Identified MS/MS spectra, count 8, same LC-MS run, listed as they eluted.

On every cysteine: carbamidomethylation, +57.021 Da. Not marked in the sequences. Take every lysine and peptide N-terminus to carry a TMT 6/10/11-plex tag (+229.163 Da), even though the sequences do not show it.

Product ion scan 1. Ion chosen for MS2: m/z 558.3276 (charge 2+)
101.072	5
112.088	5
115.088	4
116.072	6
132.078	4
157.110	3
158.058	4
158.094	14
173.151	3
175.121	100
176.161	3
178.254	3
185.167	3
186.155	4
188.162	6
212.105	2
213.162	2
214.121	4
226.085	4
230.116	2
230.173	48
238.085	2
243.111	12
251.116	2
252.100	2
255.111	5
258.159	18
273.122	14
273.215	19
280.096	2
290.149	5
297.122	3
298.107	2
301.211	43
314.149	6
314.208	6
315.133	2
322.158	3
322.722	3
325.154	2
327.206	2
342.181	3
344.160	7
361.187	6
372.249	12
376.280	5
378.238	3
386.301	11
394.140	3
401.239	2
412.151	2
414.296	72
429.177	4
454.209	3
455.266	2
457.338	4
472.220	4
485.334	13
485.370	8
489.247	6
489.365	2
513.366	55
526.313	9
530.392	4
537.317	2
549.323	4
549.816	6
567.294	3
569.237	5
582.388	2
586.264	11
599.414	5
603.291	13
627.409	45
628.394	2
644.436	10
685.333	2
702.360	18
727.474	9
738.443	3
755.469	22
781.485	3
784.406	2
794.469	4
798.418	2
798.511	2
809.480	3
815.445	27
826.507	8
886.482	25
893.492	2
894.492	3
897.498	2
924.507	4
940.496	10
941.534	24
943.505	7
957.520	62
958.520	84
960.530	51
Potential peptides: {"ALVNQADR": "firm"}
Molecular formula: C44[13C]4H83N14[15N]O15; Precursor mass error: +9.7 ppm; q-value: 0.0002; Protein match: AAA ATPase central domain protein (Dhaf_3309, B8G2H7); Precursor neutral mass: 1114.641 Da; Order not fixed by the main ion series: none
Peaks accounted for:
* 101.072 = immonium Q
* 112.088 = immonium R-NH3
* 157.110 = y(1)-H2O
* 158.094 = y(1)-NH3
* 175.121 = y(1)
* 185.167 = int LV-CO
* 213.162 = int LV
* 214.121 = int VN
* 230.173 = cleaved tag
* 243.111 = int NQ
* 273.122 = y(2)-NH3
* 273.215 = a(1)
* 290.149 = y(2)
* 301.211 = b(1)
* 314.149 = int NQA
* 315.133 = int QAD
* 327.206 = int LVN
* 342.181 = int VNQ
* 344.160 = y(3)-NH3
* 361.187 = y(3)
* 386.301 = a(2)
* 414.296 = b(2)
* 429.177 = int NQAD
* 455.266 = int LVNQ
* 472.220 = y(4)-NH3
* 485.370 = a(3)
* 489.247 = y(4)
* 513.366 = b(3)
* 549.323 = precursor-H2O++
* 549.816 = precursor-NH3++
* 586.264 = y(5)-NH3
* 599.414 = a(4)
* 603.291 = y(5)
* 627.409 = b(4)
* 685.333 = y(6)-NH3
* 702.360 = y(6)
* 727.474 = a(5)
* 738.443 = b(5)-NH3
* 755.469 = b(5)
* 798.418 = y(7)-NH3
* 798.511 = a(6)
* 809.480 = b(6)-NH3
* 815.445 = y(7)
* 826.507 = b(6)
* 924.507 = b(7)-NH3
* 941.534 = b(7)

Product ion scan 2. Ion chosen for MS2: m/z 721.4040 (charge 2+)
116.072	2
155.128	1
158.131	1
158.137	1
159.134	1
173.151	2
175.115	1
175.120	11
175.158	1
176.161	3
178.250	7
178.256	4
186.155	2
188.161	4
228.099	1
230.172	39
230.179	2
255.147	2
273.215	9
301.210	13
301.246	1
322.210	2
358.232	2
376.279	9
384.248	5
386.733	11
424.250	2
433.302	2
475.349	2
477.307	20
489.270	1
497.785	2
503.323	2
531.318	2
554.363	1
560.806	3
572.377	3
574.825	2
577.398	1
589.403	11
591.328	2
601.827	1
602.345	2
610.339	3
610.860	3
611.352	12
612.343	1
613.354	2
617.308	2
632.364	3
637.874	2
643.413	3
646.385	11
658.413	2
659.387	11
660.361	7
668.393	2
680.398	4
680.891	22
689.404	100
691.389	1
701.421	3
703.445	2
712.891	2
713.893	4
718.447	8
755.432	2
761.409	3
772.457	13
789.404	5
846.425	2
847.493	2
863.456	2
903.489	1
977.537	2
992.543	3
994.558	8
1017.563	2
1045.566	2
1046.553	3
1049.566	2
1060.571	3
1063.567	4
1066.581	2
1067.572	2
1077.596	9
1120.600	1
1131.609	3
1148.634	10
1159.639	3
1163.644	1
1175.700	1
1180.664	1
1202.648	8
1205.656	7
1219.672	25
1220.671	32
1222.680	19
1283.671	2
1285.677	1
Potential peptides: {"AM[Oxidation]FEEGKR": "good"}
Molecular formula: C57[13C]8H106N14[15N]2O18S; Precursor mass error: +9.3 ppm; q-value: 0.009; Protein match: Aminotransferase (Dhaf_2311, B8FTA8); Precursor neutral mass: 1440.793 Da; Order not fixed by the main ion series: G6-K7
Peaks accounted for:
* 175.120 = y(1)
* 230.172 = cleaved tag
* 273.215 = a(1)
* 301.210 = b(1)
* 384.248 = b(2)-CH4SO
* 424.250 = y(5)++
* 489.270 = y(6)-NH3++
* 497.785 = y(6)++
* 531.318 = b(3)-CH4SO
* 572.377 = y(3)-NH3
* 589.403 = y(3)
* 660.361 = b(4)-CH4SO
* 689.404 = precursor-CH4SO++
* 701.421 = y(4)-NH3
* 712.891 = precursor-NH3++
* 718.447 = y(4)
* 789.404 = b(5)-CH4SO
* 846.425 = b(6)-CH4SO
* 847.493 = y(5)
* 977.537 = y(6)-NH3
* 994.558 = y(6)
* 1077.596 = y(7)-CH4SO

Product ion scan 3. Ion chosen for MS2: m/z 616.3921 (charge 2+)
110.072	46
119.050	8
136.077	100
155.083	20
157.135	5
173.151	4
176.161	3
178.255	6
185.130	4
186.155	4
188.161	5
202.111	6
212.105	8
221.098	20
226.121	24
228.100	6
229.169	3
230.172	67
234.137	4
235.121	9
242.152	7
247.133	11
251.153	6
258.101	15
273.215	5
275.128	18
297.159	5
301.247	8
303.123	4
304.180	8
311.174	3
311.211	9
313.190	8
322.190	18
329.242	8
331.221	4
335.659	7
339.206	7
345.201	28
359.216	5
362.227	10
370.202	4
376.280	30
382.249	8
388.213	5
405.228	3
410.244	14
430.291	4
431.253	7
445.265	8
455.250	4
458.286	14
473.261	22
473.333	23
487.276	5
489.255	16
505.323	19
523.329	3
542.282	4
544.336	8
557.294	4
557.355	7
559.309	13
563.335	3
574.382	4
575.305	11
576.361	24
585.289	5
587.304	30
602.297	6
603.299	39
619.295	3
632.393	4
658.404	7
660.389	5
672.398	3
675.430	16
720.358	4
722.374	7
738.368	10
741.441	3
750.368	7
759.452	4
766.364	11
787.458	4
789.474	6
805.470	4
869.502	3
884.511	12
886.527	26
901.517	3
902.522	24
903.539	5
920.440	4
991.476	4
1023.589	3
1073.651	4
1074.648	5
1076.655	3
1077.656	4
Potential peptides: {"VEVTTPK": "good"}
Molecular formula: C50[13C]8H100N10[15N]2O16; Precursor mass error: +8.7 ppm; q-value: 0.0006; Protein match: Flagellar biosynthesis protein FlhF (Dhaf_4133, B8FTQ0); Precursor neutral mass: 1230.770 Da; Order not fixed by the main ion series: none
Peaks accounted for:
* 230.172 = cleaved tag
* 301.247 = a(1)
* 329.242 = b(1)
* 376.280 = y(1)
* 430.291 = a(2)
* 458.286 = b(2)
* 473.333 = y(2)
* 557.355 = b(3)
* 574.382 = y(3)
* 658.404 = b(4)
* 675.430 = y(4)
* 741.441 = b(5)-H2O
* 759.452 = b(5)
* 903.539 = y(6)

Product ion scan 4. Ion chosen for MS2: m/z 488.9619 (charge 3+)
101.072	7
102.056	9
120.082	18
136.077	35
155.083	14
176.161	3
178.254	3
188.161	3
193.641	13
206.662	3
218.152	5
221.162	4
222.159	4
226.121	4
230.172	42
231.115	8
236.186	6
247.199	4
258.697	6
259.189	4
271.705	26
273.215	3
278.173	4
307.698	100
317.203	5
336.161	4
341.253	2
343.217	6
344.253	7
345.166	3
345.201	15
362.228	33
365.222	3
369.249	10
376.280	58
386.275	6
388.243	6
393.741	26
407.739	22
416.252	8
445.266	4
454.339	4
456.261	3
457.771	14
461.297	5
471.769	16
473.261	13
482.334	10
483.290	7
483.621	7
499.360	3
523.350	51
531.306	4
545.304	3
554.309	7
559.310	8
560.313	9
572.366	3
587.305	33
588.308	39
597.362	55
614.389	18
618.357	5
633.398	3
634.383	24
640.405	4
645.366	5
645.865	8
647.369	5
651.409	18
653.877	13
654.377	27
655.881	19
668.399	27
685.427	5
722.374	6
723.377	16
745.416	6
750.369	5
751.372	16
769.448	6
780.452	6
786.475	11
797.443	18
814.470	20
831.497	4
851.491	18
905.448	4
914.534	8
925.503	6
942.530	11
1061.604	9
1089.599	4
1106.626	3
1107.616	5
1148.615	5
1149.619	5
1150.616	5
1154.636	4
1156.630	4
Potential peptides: {"RLDAEQFK": "firm"}
Molecular formula: C60[13C]8H111N15[15N]2O18; Precursor mass error: +9.3 ppm; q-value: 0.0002; Protein match: TRAP dicarboxylate transporter-DctP subunit (Dhaf_1241, B8G183); Precursor neutral mass: 1463.864 Da; Order not fixed by the main ion series: none
Peaks accounted for:
* 101.072 = immonium Q
* 102.056 = immonium E
* 120.082 = immonium F
* 193.641 = b(1)++
* 230.172 = cleaved tag
* 307.698 = b(3)++
* 343.217 = b(4)++
* 376.280 = y(1)
* 386.275 = b(1)
* 407.739 = b(5)++
* 471.769 = b(6)++
* 482.334 = b(2)-NH3
* 483.290 = precursor-NH3+++
* 483.621 = precursor-NH3+++ M+1
* 499.360 = b(2)
* 523.350 = y(2)
* 531.306 = y(7)-H2O++
* 545.304 = b(7)++
* 597.362 = b(3)-NH3
* 614.389 = b(3)
* 633.398 = y(3)-H2O
* 634.383 = y(3)-NH3
* 651.409 = y(3)
* 668.399 = b(4)-NH3
* 685.427 = b(4)
* 780.452 = y(4)
* 786.475 = a(5)
* 797.443 = b(5)-NH3
* 814.470 = b(5)
* 851.491 = y(5)
* 914.534 = a(6)
* 925.503 = b(6)-NH3
* 942.530 = b(6)
* 1061.604 = y(7)-H2O
* 1089.599 = b(7)

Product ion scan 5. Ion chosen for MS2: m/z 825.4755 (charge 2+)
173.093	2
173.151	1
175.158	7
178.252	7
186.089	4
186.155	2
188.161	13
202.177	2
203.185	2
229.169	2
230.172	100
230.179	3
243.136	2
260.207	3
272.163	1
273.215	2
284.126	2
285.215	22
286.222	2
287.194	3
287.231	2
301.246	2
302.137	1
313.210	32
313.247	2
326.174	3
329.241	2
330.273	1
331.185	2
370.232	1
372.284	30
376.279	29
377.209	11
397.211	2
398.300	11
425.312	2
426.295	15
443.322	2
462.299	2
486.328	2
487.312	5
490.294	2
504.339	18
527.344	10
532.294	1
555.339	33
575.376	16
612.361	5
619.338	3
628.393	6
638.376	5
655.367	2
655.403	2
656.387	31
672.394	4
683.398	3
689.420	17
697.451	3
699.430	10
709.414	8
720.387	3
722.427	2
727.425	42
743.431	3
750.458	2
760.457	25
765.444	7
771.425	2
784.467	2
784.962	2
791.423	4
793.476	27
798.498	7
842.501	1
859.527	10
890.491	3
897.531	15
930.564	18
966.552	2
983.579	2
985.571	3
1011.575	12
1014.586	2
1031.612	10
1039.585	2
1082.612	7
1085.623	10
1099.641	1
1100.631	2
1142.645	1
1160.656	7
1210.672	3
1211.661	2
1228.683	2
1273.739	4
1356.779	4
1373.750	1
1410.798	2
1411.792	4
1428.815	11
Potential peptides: {"M[Oxidation]IETAVANAQK": "firm"}
Molecular formula: C65[13C]8H126N16[15N]2O22S; Precursor mass error: +8.5 ppm; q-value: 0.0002; Protein match: Methyltransferase type 11 (Dhaf_0334, B8G0Y2); Precursor neutral mass: 1648.936 Da; Order not fixed by the main ion series: none
Peaks accounted for:
* 230.172 = cleaved tag
* 272.163 = int TAV
* 284.126 = int ETA-H2O
* 302.137 = int ETA
* 376.279 = y(1)
* 377.209 = b(1)
* 426.295 = b(2)-CH4SO
* 462.299 = a(2)
* 486.328 = y(2)-H2O
* 487.312 = y(2)-NH3
* 490.294 = b(2)
* 504.339 = y(2)
* 555.339 = b(3)-CH4SO
* 575.376 = y(3)
* 619.338 = b(3)
* 656.387 = b(4)-CH4SO
* 672.394 = y(4)-NH3
* 689.420 = y(4)
* 720.387 = b(4)
* 727.425 = b(5)-CH4SO
* 743.431 = y(5)-NH3
* 760.457 = y(5)
* 791.423 = b(5)
* 793.476 = precursor-CH4SO++
* 842.501 = y(6)-NH3
* 859.527 = y(6)
* 890.491 = b(6)
* 897.531 = b(7)-CH4SO
* 930.564 = y(7)
* 1011.575 = b(8)-CH4SO
* 1014.586 = y(8)-NH3
* 1031.612 = y(8)
* 1082.612 = b(9)-CH4SO
* 1142.645 = y(9)-H2O
* 1160.656 = y(9)
* 1210.672 = b(10)-CH4SO
* 1273.739 = y(10)

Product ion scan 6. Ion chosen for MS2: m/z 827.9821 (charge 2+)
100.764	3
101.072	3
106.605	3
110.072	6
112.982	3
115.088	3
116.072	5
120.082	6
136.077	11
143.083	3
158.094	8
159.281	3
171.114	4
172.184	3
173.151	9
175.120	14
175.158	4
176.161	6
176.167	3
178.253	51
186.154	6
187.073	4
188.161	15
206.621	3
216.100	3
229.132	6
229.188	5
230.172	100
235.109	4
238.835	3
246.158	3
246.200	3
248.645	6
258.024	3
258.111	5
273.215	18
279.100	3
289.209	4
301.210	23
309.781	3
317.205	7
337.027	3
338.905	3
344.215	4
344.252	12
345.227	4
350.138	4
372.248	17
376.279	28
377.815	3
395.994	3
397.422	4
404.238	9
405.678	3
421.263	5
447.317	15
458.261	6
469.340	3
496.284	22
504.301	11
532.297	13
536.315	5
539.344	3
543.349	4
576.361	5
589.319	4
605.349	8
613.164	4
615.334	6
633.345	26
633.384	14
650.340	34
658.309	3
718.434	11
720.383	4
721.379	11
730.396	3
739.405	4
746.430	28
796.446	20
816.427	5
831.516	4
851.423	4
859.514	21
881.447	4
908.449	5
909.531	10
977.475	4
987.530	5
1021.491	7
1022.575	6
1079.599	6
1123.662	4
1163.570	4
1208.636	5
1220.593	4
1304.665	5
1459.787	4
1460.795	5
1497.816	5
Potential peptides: {"SSQTLLYGEAK": "firm"}
Molecular formula: C68[13C]8H125N15[15N]2O23; Precursor mass error: +9.2 ppm; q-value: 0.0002; Protein match: Putative zinc-finger domain-containing protein (Dhaf_3163, B8G1D3); Precursor neutral mass: 1653.950 Da; Order not fixed by the main ion series: none
Peaks accounted for:
* 101.072 = immonium Q
* 136.077 = immonium Y
* 230.172 = cleaved tag
* 258.111 = int GEA
* 289.209 = a(1)
* 317.205 = b(1)
* 350.138 = int YGE
* 376.279 = y(1)
* 404.238 = b(2)
* 447.317 = y(2)
* 504.301 = a(3)
* 532.297 = b(3)
* 576.361 = y(3)
* 605.349 = a(4)
* 615.334 = b(4)-H2O
* 633.345 = b(4)
* 633.384 = y(4)
* 718.434 = a(5)
* 746.430 = b(5)
* 796.446 = y(5)
* 831.516 = a(6)
* 859.514 = b(6)
* 909.531 = y(6)
* 1022.575 = b(7)
* 1079.599 = b(8)
* 1123.662 = y(8)
* 1208.636 = b(9)

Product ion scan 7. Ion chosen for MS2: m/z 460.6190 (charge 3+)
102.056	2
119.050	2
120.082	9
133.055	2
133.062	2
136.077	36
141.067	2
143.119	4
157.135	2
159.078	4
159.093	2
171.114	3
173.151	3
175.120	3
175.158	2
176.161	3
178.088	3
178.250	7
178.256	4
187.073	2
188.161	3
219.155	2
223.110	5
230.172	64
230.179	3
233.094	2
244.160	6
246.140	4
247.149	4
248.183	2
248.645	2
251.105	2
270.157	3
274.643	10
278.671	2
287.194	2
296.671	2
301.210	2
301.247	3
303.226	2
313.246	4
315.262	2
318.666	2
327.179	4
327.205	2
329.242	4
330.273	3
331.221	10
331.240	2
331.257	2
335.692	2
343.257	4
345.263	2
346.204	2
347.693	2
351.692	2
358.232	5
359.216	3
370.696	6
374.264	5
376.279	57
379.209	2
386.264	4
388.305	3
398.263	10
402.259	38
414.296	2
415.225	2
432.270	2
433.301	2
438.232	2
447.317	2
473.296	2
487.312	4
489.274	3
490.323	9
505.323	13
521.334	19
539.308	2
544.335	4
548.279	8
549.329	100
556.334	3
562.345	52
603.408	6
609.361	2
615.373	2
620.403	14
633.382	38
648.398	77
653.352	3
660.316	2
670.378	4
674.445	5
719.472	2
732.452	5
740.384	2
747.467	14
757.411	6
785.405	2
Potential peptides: {"TAFVVAGEK": "firm"}
Molecular formula: C58[13C]8H108N12[15N]2O17; Precursor mass error: +9.1 ppm; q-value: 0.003; Protein match: DNA ligase (ligA, B8FP44); Precursor neutral mass: 1378.835 Da; Order not fixed by the main ion series: none
Peaks accounted for:
* 102.056 = immonium E
* 120.082 = immonium F
* 143.119 = int VA-CO
* 159.078 = int GE-CO
* 171.114 = int VA
* 187.073 = int GE
* 230.172 = cleaved tag
* 244.160 = y(2)-H2O++
* 303.226 = a(1)
* 327.205 = int VVAG
* 331.221 = b(1)
* 374.264 = a(2)
* 376.279 = y(1)
* 402.259 = b(2)
* 487.312 = y(2)-H2O
* 505.323 = y(2)
* 521.334 = a(3)
* 544.335 = y(3)-H2O
* 549.329 = b(3)
* 562.345 = y(3)
* 615.373 = y(4)-H2O
* 620.403 = a(4)
* 633.382 = y(4)
* 648.398 = b(4)
* 719.472 = a(5)
* 732.452 = y(5)
* 747.467 = b(5)

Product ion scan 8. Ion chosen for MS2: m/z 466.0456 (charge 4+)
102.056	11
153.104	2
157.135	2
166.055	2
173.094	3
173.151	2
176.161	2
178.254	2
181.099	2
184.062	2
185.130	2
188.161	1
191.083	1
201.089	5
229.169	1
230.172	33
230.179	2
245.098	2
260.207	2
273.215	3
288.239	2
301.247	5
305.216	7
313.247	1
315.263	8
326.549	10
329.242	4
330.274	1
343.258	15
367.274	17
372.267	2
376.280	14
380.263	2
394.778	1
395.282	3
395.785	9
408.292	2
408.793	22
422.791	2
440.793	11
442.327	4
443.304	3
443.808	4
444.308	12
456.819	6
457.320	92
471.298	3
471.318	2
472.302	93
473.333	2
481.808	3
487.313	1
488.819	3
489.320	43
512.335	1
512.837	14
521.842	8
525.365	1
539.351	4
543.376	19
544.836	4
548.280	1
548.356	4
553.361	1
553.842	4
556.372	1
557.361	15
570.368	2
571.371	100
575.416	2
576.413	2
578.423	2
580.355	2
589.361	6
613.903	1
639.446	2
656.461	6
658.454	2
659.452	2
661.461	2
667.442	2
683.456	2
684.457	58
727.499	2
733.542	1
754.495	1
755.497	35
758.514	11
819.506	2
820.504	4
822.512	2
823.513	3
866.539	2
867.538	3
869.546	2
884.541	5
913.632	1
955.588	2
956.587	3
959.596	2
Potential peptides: {"IEVLAEPM[Oxidation]KK": "firm"}
Molecular formula: C76[13C]12H152N15[15N]3O22S; Precursor mass error: +9.1 ppm; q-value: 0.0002; Protein match: RNA-binding protein KhpB (khpB, B8G0L4); Precursor neutral mass: 1860.153 Da; Order not fixed by the main ion series: none
Peaks accounted for:
* 102.056 = immonium E
* 157.135 = int LA-CO
* 173.094 = int AE-CO
* 185.130 = int LA
* 201.089 = int AE
* 230.172 = cleaved tag
* 245.098 = int PM[Oxidation]
* 315.263 = a(1)
* 326.549 = y(4)+++
* 343.258 = b(1)
* 367.274 = y(2)++
* 376.280 = y(1)
* 408.793 = y(3)-CH4SO++
* 440.793 = y(3)++
* 444.308 = a(2)
* 457.320 = y(4)-CH4SO++
* 472.302 = b(2)
* 489.320 = y(4)++
* 521.842 = y(5)-CH4SO++
* 543.376 = a(3)
* 544.836 = y(5)-H2O++
* 553.361 = b(3)-H2O
* 553.842 = y(5)++
* 557.361 = y(6)-CH4SO++
* 571.371 = b(3)
* 580.355 = y(6)-H2O++
* 589.361 = y(6)++
* 656.461 = a(4)
* 684.457 = b(4)
* 727.499 = a(5)
* 733.542 = y(2)
* 755.497 = b(5)
* 884.541 = b(6)
* 913.632 = y(4)-CH4SO

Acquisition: Taxonomy: Desulfitobacterium hafniense DCB-2. Conditions of this sample: strain: DCB-2; material: cells; extract: OFF-Gel peptide fraction; fraction: 07. The proteins had been digested by trypsin. Acquired on Orbitrap Fusion Lumos with HCD.